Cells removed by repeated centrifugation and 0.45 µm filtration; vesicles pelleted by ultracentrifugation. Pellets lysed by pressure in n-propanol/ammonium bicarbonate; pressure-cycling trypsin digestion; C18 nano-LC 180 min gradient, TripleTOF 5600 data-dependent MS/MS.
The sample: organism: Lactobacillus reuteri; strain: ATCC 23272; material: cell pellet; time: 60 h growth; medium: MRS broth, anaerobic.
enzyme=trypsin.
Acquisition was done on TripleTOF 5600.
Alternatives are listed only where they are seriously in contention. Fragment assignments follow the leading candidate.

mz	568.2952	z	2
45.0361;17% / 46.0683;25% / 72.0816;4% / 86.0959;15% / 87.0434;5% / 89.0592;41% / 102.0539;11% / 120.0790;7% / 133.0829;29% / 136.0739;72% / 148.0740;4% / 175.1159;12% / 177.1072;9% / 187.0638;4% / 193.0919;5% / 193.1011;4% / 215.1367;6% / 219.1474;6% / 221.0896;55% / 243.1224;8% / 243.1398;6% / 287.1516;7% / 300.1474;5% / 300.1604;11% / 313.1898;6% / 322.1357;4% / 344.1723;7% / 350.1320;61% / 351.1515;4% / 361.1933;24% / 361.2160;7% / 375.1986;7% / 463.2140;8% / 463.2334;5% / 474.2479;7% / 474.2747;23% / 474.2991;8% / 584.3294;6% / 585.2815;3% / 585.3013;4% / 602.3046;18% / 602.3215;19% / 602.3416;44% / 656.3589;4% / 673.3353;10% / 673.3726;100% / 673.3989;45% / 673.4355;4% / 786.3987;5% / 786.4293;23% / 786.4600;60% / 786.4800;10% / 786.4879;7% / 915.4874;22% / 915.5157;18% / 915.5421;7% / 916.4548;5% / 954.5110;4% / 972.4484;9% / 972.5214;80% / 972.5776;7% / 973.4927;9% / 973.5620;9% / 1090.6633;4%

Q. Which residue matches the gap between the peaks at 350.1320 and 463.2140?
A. Observed difference: 113.0820. Matching residue: leucine or isoleucine (L/I). Residue mass: 113.0841.

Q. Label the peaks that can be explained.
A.
175.12,y1 +R
361.19,y2 +W
474.27,y3 +I
602.34,y4 +Q
673.37,y5 +A
786.46,y6 +L
915.52,y7 +E
972.52,y8 +G
221.09,b2 +YG
350.13,b3 +E
463.21,b4 +L
344.17,y2-NH3
584.33,y4-H2O
585.30,y4-NH3
656.36,y5-NH3
954.51,y8-H2O
193.10,a2
322.14,a3
300.15,GEL internal
313.19,LAQ internal
86.10,immonium L/I
102.05,immonium E
136.07,immonium Y

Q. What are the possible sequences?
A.
- YGELAQIWR - 99%

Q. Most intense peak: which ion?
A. m/z 673.3726 is due to y5, that is, the last 5 residues (AQIWR), charge 1+.

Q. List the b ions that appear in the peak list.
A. b2, b3 and b4.

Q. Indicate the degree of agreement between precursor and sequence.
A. Since the calculated m/z is 568.2984, the error works out to -5.6 ppm.